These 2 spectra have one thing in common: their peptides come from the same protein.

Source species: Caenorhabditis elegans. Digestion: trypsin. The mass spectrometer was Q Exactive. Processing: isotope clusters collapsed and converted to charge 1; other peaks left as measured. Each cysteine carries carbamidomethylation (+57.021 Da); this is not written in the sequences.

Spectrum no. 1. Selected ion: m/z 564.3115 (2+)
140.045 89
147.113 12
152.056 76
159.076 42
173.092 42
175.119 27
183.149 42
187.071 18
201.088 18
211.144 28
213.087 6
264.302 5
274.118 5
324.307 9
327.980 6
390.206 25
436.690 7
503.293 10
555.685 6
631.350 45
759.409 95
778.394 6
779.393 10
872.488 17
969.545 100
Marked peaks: y1 +R (175.119), y3 +SQ (390.206), y4 +L (503.293), y5 +Q (631.350), y6 +Q (759.409), y7 +L (872.488), y8 +P (969.545), b2 +GT (159.076), int(PL-CO) (183.149), int(PL) (211.144)
Best match: GTPLQQLSQR
Conf.: very high

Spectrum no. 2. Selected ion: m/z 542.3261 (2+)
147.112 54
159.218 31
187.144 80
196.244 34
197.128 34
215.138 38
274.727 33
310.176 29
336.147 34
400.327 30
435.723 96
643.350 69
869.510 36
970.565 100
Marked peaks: y1 +K (147.112), y2 +Y (310.176), y5 +GYI (643.350), y7 +LI (869.510), y8 +T (970.565), b2 +IT (215.138), b2-H2O (197.128), a2 (187.144)
Best match: ITLIGYIYK
Conf.: very high

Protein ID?
Mediator of RNA polymerase II transcription subunit 12 (dpy-22, Q20497).